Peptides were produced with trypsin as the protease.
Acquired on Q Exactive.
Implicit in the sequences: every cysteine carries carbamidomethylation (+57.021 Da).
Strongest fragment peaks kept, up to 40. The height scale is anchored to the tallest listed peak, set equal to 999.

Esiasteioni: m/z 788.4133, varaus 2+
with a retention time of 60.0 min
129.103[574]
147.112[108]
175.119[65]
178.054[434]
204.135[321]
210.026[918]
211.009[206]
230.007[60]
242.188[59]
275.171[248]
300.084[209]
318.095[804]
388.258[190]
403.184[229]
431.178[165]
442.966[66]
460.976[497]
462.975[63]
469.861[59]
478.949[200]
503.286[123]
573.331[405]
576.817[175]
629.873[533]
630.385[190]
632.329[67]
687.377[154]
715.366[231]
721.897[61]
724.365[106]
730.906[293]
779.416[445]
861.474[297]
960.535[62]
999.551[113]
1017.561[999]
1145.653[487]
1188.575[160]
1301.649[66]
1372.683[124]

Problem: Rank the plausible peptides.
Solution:
1) DSDIKGVTKEDLAGK (99%)

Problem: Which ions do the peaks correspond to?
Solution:
y1-H2O	129.10
y1	147.11
y2	204.14
int. IK	242.19
y3	275.17
b3-H2O	300.08
b3	318.10
y4	388.26
a4	403.18
b4	431.18
y5	503.29
y11(2+)	573.33
y12(2+)	629.87
y6	632.33
y13(2+)	687.38
b7	715.37
y14-H2O(2+)	721.90
y14(2+)	730.91
p-H2O(2+)	779.42
y8	861.47
y9	960.54
y10-H2O	999.55
y10	1017.56
y11	1145.65
b11	1188.58
b12	1301.65
b13	1372.68

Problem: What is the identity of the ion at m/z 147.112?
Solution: That peak, m/z 147.112, is y1: the last residue (K), charge 1+.

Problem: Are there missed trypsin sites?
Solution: Yes, 2; the enzyme did not cut after K5 and K9.

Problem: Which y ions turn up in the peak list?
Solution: y1, y2, y3, y4, y5, y6, y8, y9, y10, y11, y12, y13 and y14.